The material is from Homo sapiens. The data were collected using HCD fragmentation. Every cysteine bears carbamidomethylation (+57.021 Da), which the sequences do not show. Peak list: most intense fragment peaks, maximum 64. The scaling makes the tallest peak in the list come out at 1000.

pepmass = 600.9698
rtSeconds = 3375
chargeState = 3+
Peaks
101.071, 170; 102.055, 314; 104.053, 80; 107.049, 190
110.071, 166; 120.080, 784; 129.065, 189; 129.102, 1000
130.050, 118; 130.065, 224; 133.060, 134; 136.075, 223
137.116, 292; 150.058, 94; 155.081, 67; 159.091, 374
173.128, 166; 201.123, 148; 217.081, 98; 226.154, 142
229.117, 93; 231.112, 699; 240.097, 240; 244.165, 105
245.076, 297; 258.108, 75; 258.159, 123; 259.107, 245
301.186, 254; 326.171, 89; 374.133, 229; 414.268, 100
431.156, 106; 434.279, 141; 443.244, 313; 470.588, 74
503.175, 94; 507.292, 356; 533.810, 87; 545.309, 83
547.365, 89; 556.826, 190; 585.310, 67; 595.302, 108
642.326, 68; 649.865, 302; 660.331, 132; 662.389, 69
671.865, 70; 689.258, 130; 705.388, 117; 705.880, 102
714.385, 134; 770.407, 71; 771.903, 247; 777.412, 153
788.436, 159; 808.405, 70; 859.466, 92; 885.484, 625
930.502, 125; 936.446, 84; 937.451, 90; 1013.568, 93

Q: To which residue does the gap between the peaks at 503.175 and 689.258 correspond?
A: The interval measures 186.083 and matches tryptophan (W), residue mass 186.079.

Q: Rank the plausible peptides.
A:
1) (pyro)-QFDEWVKPKDMLGPK, very strong, 99%

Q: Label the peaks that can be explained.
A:
immonium Q	101.071
immonium E	102.055
immonium M	104.053
immonium F	120.080
y1-H2O	129.102
GP internal	155.081
immonium W	159.091
DE-CO internal	217.081
y2-H2O	226.154
a2	231.112
y2	244.165
DE internal	245.076
b2	259.107
y3	301.186
b3	374.133
y4	414.268
DEW internal	431.156
y8(2+)	443.244
b4	503.175
y9(2+)	507.292
y5	545.309
y10(2+)	556.826
y6-H2O	642.326
y11(2+)	649.865
y6	660.331
b5	689.258
y12(2+)	714.385
y13(2+)	771.903
y7	788.436
y8	885.484
y9	1013.568

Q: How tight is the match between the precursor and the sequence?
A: By calculation the m/z is 600.9712, which means an error of -2.3 ppm.

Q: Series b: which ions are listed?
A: b2, b3, b4 and b5.

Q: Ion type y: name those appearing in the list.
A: y2, y3, y4, y5, y6, y7, y8, y9, y10, y11, y12 and y13.

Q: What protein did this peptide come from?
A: Fumarate hydratase, mitochondrial (FH, P07954), residues 496 to 510.